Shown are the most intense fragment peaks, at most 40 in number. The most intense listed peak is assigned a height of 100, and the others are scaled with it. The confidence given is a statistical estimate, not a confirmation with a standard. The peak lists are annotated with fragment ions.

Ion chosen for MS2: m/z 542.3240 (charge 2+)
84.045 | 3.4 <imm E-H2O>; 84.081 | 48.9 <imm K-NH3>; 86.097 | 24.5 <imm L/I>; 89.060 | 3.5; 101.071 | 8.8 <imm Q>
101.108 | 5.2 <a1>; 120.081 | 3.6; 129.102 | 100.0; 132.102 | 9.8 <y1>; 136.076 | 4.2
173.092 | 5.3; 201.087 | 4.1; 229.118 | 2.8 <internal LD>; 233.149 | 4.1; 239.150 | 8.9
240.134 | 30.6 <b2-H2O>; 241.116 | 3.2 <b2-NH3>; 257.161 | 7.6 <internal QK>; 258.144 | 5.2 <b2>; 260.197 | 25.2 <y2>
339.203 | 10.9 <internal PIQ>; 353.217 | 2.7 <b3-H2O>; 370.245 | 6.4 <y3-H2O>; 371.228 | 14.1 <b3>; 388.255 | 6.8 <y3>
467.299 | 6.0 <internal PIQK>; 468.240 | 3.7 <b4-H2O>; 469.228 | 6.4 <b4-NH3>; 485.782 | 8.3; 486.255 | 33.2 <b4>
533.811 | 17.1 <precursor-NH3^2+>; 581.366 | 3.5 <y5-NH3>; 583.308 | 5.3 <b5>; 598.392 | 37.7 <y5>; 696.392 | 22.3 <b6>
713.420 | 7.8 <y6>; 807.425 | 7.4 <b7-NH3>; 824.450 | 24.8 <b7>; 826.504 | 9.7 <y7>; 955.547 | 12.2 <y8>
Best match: KELDPIQKL
P(correct): 99%
Close rivals: -
Precursor mass error: -0.1 ppm
Intensity explained: 74%
Backbone bonds with an ion: 8 of 8
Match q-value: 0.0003
Source protein: ATP synthase peripheral stalk subunit F6, mitochondrial (ATP5PF, P18859)
Position in protein: 34-42

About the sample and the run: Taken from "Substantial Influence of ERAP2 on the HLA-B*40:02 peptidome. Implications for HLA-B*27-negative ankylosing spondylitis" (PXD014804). organism=Homo sapiens. The study asks how the aminopeptidase ERAP2 shapes the peptide repertoire presented by HLA-B*40:02, an MHC class I allele linked to ankylosing spondylitis. HLA-B*40:02-bound peptides from wild-type and CRISPR ERAP2-knockout C1R-B*40:02 transfectant cells were compared by label-free quantitative LC-MS/MS, with three independent preparations per cell line. Experimental condition: strain: HMy2.C1R transfected with HLA-B*40:02; material: B lymphoblastoid cells; extract: HLA class I-bound peptides (W6/32 immunoaffinity, acid elution). No protease step here; the peptides were measured undigested. Setup: Q Exactive, HCD.